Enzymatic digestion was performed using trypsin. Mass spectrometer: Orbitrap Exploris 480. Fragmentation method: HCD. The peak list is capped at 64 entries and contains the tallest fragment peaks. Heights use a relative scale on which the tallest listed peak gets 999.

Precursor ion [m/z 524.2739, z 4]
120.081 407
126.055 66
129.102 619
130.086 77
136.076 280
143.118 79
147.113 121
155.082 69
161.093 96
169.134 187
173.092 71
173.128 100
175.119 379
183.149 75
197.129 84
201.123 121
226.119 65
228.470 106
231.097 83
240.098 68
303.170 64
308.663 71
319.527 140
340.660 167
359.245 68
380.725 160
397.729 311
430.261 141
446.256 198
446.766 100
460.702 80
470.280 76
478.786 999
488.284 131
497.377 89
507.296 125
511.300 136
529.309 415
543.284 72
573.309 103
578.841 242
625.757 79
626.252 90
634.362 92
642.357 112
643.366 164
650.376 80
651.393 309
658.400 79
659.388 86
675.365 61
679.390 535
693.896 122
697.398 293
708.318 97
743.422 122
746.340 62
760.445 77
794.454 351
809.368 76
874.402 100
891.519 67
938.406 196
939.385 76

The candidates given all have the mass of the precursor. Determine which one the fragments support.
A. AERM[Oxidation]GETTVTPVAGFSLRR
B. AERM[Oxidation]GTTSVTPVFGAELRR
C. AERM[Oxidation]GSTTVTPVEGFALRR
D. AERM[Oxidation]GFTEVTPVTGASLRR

Candidate D: AERM[Oxidation]GFTEVTPVTGASLRR. b and y ions matched in the spectrum: 1 for A, 1 for B, 1 for C and 14 for D.

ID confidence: 99%
Fragment annotation:
175.119	y1+ +R
659.388	y6+
760.445	y7+ +T
380.725	y7++
430.261	y8++ +V
478.786	y9++ +P
319.527	y9+++
529.309	y10++ +T
578.841	y11++ +V
643.366	y12++ +E
693.896	y13++ +T
708.318	b6+
809.368	b7+ +T
938.406	b8+ +E
743.422	y7-NH3+
470.280	y9-NH3++
634.362	y12-H2O++
874.402	b8-CH4SO+
460.702	b8-H2O++
173.092	a2+
169.134	internal PV-CO
173.128	internal VT-CO
197.129	internal PV
201.123	internal VT
231.097	internal TE
120.081	imm. F